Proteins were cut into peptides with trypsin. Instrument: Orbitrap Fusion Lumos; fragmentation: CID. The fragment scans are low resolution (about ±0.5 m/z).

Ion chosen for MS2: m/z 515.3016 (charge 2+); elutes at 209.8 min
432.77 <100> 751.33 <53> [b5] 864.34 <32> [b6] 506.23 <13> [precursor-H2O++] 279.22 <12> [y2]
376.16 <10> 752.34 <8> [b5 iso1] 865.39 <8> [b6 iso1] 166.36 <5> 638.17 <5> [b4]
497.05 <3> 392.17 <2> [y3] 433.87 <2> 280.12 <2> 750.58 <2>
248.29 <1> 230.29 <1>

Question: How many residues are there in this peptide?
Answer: Its length is 7 residues.

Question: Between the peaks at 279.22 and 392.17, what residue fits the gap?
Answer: A gap of 112.95 fits leucine or isoleucine (L/I), residue mass 113.08.

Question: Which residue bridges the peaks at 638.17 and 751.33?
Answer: The residue matching the gap of 113.16 is leucine or isoleucine (L/I), residue mass 113.08.

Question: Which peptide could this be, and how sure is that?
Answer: [+229.1629]-GFGFILF
Confidence: 0.99

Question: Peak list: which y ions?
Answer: y2 and y3.